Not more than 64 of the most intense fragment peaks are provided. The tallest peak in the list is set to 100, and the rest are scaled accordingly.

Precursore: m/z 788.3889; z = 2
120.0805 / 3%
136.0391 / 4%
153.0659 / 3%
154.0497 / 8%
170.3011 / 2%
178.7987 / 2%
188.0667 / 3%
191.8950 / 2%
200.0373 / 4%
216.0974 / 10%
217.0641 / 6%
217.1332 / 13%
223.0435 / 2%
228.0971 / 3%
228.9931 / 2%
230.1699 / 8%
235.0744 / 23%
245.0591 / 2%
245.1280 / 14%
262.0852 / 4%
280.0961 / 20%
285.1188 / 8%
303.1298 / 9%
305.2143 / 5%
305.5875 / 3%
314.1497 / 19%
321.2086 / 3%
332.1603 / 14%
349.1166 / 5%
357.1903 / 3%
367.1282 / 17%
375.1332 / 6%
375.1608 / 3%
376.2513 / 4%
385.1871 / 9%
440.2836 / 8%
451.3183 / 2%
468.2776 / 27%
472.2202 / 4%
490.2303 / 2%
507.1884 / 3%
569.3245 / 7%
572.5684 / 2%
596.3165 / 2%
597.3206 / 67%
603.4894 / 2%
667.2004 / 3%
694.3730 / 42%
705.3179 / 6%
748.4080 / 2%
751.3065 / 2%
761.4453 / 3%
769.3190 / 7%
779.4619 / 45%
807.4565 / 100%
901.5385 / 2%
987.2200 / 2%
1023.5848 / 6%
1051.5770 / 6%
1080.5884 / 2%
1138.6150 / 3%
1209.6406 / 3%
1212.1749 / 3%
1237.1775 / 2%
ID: (+304.21)-YEPIPFSASM(+15.99)N
ID confidence: 99%
Error: +1.3 ppm
Bonds covered: 8 of 10
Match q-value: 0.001
Termini: one end was not made by the enzyme
Interpreted peaks: F immonium = 120.0805 | y2-CH4SO = 216.0974 | internal SM(+15.99)-H2O = 217.0641 | internal PF-CO = 217.1332 | internal SM(+15.99) = 235.0744 | internal PF = 245.1280 | y2-H2O = 262.0852 | y2 = 280.0961 | y3-CH4SO = 303.1298 | cleaved tag = 305.2143 | internal PFS-H2O = 314.1497 | internal PFS = 332.1603 | y3-H2O = 349.1166 | y3 = 367.1282 | a1 = 440.2836 | b1 = 468.2776 | internal PFSAS = 490.2303 | y5-H2O = 507.1884 | a2 = 569.3245 | b2 = 597.3206 | b3 = 694.3730 | y7-CH4SO = 705.3179 | y7-H2O = 751.3065 | y7 = 769.3190 | a4 = 779.4619 | b4 = 807.4565 | a6 = 1023.5848 | b6 = 1051.5770 | b7 = 1138.6150 | b8 = 1209.6406

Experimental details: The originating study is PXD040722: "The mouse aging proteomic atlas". Material from Mus musculus was analysed. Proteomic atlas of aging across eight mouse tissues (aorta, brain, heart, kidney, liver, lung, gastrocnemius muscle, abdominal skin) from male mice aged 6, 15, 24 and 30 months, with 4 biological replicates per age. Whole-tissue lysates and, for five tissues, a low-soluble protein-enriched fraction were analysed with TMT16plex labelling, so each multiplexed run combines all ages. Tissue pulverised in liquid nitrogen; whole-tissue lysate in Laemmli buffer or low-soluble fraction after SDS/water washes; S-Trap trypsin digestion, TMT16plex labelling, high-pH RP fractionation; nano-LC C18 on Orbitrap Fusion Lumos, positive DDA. Experimental condition: strain: C57BL/6J; genotype: wild type; mixed in run: ages 6, 15, 24 and 30 months. Digestion of the proteins employed trypsin. Acquired on Orbitrap Fusion Lumos.